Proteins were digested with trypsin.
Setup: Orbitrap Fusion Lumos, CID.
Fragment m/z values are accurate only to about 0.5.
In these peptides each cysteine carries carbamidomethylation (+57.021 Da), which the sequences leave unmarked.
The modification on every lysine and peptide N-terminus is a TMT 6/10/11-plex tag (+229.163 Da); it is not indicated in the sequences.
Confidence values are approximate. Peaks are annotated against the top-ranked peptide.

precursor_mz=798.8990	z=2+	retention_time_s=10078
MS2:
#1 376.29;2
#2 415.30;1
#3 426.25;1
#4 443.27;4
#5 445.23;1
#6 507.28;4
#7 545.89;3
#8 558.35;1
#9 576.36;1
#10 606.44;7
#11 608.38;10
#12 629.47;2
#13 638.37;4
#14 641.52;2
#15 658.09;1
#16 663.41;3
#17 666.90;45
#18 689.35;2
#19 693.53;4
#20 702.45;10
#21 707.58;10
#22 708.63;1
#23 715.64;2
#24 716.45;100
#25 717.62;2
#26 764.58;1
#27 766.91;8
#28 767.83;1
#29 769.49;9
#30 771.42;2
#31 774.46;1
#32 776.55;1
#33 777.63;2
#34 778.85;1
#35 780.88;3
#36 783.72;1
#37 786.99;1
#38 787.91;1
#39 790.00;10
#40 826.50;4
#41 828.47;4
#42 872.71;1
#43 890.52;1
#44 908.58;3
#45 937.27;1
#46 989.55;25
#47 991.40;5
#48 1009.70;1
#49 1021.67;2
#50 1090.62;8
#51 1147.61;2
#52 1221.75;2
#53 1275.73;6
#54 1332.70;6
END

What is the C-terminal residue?
Phenylalanine, F.

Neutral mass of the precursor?
First m/z − 1.00728, then × 2: 1595.783 Da.

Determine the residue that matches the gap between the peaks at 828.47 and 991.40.
For a gap of 162.93, the match is tyrosine (Y), with residue mass 163.06.

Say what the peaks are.
608.38 [y6], 828.47 [y8], 991.40 [y9], 606.44 [b3], 769.49 [b4], 826.50 [b5], 989.55 [b6], 1147.61 [b8], 1275.73 [b9], 1332.70 [b10], 790.00 [prec-18^2]

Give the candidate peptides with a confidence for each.
#1 YNVYGYTGQGVF [confident]

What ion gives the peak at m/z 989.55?
That peak, m/z 989.55, is b6: the first 6 residues (YNVYGY), charge 1+.

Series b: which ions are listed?
b3, b4, b5, b6, b8, b9 and b10.